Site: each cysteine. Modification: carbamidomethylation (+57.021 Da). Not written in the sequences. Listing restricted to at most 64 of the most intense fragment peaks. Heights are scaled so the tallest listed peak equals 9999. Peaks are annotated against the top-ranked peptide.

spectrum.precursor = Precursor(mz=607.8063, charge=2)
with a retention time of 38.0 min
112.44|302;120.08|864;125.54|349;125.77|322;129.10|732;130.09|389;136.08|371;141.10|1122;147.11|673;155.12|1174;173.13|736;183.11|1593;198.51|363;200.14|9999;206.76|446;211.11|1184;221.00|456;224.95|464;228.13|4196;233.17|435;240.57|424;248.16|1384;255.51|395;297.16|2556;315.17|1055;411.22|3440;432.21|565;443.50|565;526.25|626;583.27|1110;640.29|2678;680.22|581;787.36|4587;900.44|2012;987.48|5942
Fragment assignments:
- 147.11: y1+
- 248.16: y2+
- 411.22: y3+
- 526.25: y4+
- 583.27: y5+
- 640.29: y6+
- 787.36: y7+
- 900.44: y8+
- 987.48: y9+
- 228.13: b2+
- 315.17: b3+
- 129.10: y1-H2O+
- 130.09: y1-NH3+
- 211.11: b2-NH3+
- 297.16: b3-H2O+
- 200.14: a2+
- 120.08: imm(F)
- 136.08: imm(Y)
Plausible peptides:
1) NLSLFGGN[Deamidated]YTK - 99%
Monoisotopic mass: 1213.5979 Da
Share of listed intensity explained: 81%
Bond coverage: 9 of 10
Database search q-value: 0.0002
Precursor neutral mass: 1213.598 Da
Residues whose order the peaks leave open: N1-L2

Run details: Sample organism: Flavobacterium johnsoniae UW101. Recorded for this sample: strain: UW101; extract: SDS-PAGE gel bands, trypsin digest. enzyme=trypsin. Note that the instrument was Orbitrap Fusion Lumos.